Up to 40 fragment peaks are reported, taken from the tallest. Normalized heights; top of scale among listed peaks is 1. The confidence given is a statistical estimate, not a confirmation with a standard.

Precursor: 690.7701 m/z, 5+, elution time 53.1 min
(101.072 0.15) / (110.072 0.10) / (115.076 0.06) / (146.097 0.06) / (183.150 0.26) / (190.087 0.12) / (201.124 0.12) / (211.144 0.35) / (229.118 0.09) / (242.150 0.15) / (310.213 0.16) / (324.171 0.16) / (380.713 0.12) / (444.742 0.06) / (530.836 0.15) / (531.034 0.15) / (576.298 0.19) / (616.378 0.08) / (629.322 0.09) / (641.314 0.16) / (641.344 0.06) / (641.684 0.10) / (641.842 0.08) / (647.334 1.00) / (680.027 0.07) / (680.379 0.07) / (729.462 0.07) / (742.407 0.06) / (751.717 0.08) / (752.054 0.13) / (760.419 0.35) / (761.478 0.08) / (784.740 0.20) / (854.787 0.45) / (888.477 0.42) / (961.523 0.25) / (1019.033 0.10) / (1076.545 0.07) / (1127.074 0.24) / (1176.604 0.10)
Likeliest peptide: HPPMIALQPLVTDDPTQVHHHQEVILVQTR
Est. probability: 90%
Other possibilities: none in contention
Formula: C153H245N45O44S; Precursor mass error: +3.0 ppm; Matched intensity: 89%; Backbone bonds with an ion: 12 of 29; From protein: Transcriptional repressor protein YY1 (YY1, P25490); Location: 80-109; Organism: Homo sapiens; Neutral mass: 3448.814 Da
Assigned peaks: 616.378 y5 | 729.462 y6 | 680.379 y11 2+ | 961.523 y16 2+ | 641.344 y16 3+ | 1019.033 y17 2+ | 1076.545 y18 2+ | 1127.074 y19 2+ | 751.717 y19 3+ | 1176.604 y20 2+ | 784.740 y20 3+ | 854.787 y22 3+ | 576.298 b5 | 647.334 b6 | 324.171 b6 2+ | 760.419 b7 | 380.713 b7 2+ | 888.477 b8 | 444.742 b8 2+ | 629.322 b6-H2O | 742.407 b7-H2O | 183.150 internal PL-CO | 201.124 internal VT | 211.144 internal PL | 229.118 internal EV | 242.150 internal LQ | 310.213 internal PLV | 641.314 internal PLVTDD | 101.072 imm Q | 110.072 imm H | 641.684 y16 3+ 13C | 752.054 y19 3+ 13C

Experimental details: Sample: Homo sapiens. Conditions of this sample: strain: U2OS; material: cells; extract: SUMO-modified peptides enriched; method: Q Exactive HF, fractionated; fraction: fraction 4. The spectra were recorded with HCD fragmentation.